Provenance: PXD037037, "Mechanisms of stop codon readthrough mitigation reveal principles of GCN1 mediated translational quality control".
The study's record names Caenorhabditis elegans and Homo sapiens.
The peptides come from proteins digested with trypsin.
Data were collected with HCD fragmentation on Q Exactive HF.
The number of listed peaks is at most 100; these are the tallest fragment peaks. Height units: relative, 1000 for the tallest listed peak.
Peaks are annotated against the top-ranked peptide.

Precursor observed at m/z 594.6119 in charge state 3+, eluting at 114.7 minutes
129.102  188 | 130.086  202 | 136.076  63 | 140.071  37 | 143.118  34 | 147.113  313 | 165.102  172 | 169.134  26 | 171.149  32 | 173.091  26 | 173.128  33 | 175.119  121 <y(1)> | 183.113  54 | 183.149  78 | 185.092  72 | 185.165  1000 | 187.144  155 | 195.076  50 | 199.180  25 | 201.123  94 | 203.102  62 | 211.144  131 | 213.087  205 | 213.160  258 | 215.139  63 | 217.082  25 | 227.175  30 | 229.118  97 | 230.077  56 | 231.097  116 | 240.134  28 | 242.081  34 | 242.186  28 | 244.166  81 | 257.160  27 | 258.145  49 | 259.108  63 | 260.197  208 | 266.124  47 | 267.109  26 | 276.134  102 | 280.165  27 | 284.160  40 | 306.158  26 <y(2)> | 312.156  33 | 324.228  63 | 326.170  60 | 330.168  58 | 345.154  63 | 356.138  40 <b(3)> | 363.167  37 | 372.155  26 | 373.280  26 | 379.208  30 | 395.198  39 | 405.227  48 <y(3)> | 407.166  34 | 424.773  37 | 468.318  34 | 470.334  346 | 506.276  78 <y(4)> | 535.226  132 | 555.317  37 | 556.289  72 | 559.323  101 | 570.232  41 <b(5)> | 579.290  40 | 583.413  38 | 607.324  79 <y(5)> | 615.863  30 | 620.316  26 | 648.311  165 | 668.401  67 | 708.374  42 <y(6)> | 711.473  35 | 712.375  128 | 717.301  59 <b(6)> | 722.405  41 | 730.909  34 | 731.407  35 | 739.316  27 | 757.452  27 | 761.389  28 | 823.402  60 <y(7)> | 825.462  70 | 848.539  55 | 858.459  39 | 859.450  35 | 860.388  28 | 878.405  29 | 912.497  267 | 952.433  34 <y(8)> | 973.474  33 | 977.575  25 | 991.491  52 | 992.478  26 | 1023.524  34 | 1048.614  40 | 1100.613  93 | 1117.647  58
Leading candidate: MSHVDFLEDTTTVMR
Confidence: good, 90%
Modified residues: none
Elemental formula: C75H120N20O26S2
Backbone bonds with an ion: 11 of 14
Measured neutral mass: 1780.814 Da